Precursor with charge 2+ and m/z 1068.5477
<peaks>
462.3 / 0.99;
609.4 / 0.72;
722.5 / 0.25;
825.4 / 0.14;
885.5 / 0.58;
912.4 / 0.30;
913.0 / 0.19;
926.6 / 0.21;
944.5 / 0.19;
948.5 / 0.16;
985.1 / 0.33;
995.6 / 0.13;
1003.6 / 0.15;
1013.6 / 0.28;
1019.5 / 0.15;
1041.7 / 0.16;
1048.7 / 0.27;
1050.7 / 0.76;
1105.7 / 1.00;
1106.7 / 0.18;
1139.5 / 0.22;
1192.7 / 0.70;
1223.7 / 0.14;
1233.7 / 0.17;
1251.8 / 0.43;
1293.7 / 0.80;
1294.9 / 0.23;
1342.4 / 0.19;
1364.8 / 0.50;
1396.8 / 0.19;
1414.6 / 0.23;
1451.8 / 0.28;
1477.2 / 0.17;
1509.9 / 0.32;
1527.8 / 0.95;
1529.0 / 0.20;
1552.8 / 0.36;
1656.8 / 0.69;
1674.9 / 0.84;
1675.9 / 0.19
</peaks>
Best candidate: ELVLETSATSGYYIFPAFK
Estimated confidence: confident, 99%
Other contenders: none
Mods: none
Calculated monoisotopic mass: 2135.0827 Da
Explained intensity: 80%
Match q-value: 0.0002
Precursor neutral mass: 2135.081 Da
Order taken from the database: E1-E5, P16-K19
Interpreted peaks:
<peaks>
462.3 / 0.99 y4;
609.4 / 0.72 y5;
722.5 / 0.25 y6;
825.4 / 0.14 b8-H2O;
885.5 / 0.58 y7;
912.4 / 0.30 unassigned;
913.0 / 0.19 unassigned;
926.6 / 0.21 b9-H2O;
944.5 / 0.19 b9;
948.5 / 0.16 unassigned;
985.1 / 0.33 unassigned;
995.6 / 0.13 unassigned;
1003.6 / 0.15 a10;
1013.6 / 0.28 b10-H2O;
1019.5 / 0.15 unassigned;
1041.7 / 0.16 unassigned;
1048.7 / 0.27 y8;
1050.7 / 0.76 unassigned;
1105.7 / 1.00 y9;
1106.7 / 0.18 y9 M+1;
1139.5 / 0.22 unassigned;
1192.7 / 0.70 y10;
1223.7 / 0.14 a12;
1233.7 / 0.17 b12-H2O;
1251.8 / 0.43 b12;
1293.7 / 0.80 y11;
1294.9 / 0.23 y11 M+1;
1342.4 / 0.19 unassigned;
1364.8 / 0.50 y12;
1396.8 / 0.19 b13-H2O;
1414.6 / 0.23 unassigned;
1451.8 / 0.28 y13;
1477.2 / 0.17 unassigned;
1509.9 / 0.32 b14-H2O;
1527.8 / 0.95 b14;
1529.0 / 0.20 b14 M+1;
1552.8 / 0.36 y14;
1656.8 / 0.69 b15-H2O;
1674.9 / 0.84 b15;
1675.9 / 0.19 b15 M+1
</peaks>

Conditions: Conditions of this sample: run type: fraction series; organism: Methanosaeta and Candidatus Velamenicoccus archaeovorus (enrichment culture); material: cells; medium: methanogenic medium with limonene as carbon source; extract: 10 000 S pellet (10kS cells); fraction: gel slice 04. Proteins were subjected to digestion with trypsin. Mass spectrometer: LTQ Orbitrap Velos. Fragmentation method: CID. Low-resolution MS/MS; allow 0.5 m/z on fragment masses.